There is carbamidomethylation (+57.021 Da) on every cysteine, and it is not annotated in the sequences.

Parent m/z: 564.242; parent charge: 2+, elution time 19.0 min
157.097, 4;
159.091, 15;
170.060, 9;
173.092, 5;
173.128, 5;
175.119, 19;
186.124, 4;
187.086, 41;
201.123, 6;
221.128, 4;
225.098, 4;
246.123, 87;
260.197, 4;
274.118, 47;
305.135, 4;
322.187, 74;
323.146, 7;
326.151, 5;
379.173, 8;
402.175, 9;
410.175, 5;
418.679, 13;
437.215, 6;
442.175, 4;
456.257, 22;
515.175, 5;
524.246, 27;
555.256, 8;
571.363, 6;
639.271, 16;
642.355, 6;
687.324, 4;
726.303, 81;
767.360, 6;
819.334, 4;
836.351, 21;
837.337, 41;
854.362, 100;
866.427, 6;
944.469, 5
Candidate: SWQSDSDFR - firm
Mods: none
Monoisotopic mass: 1126.4680 Da
Matched intensity: 74%
Measured neutral mass: 1126.469 Da
Residues whose order the peaks leave open: S1-W2
Fragment ions: 159.091: imm W, 175.119: y1, 246.123: a2, 274.118: b2, 322.187: y2, 402.175: b3, 418.679: y7-H2O(2+), 437.215: y3, 524.246: y4, 639.271: y5, 726.303: y6, 836.351: y7-H2O, 837.337: y7-NH3, 854.362: y7

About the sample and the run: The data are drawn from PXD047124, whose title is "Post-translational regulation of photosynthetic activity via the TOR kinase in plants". Biological source: Nicotiana benthamiana. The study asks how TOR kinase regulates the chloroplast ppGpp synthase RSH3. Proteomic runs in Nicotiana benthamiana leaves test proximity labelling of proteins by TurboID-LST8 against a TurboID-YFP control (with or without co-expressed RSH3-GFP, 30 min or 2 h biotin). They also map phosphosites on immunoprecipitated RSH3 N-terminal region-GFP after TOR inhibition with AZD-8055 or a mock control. Experimental condition: material: leaf; treatment: biotin labelling; extract: streptavidin enrichment of biotinylated proteins. Protease: trypsin. Fragmentation was carried out by HCD, with Q Exactive as the instrument.